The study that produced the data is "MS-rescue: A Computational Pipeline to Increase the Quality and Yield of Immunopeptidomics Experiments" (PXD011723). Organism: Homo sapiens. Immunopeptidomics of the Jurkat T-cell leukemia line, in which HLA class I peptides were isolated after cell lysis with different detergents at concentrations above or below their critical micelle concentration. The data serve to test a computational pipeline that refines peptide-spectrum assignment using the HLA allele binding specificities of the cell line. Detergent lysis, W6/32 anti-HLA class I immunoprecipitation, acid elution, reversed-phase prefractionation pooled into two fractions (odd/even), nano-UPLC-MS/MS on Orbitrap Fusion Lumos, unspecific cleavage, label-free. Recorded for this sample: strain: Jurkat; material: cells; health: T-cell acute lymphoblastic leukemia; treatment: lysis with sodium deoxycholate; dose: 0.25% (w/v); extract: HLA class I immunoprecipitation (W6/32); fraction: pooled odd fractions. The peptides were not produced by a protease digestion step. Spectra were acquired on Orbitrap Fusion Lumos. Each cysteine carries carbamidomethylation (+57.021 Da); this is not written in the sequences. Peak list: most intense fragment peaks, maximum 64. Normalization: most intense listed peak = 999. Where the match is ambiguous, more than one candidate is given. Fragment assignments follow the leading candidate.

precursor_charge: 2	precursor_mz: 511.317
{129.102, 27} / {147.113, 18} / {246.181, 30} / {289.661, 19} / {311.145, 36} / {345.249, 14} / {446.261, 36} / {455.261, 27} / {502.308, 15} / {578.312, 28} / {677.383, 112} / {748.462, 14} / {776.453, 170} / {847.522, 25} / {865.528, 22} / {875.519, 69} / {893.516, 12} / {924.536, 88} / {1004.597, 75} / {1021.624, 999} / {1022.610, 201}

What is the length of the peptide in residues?
9 residues long.

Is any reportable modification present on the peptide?
None.

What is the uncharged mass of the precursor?
A neutral mass of 1020.619 Da follows from (m/z − 1.00728) × 2.

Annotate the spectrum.
1021.624 precursor; 776.453 b7; 677.383 b6; 875.519 b8; 246.181 y2; 578.312 b5; 129.102 y1-H2O; 847.522 a8; 865.528 y8; 289.661 b5(2+); 147.113 y1; 502.308 precursor-H2O(2+); 345.249 y3; 748.462 a7

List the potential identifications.
RLNGHVVVK, 99%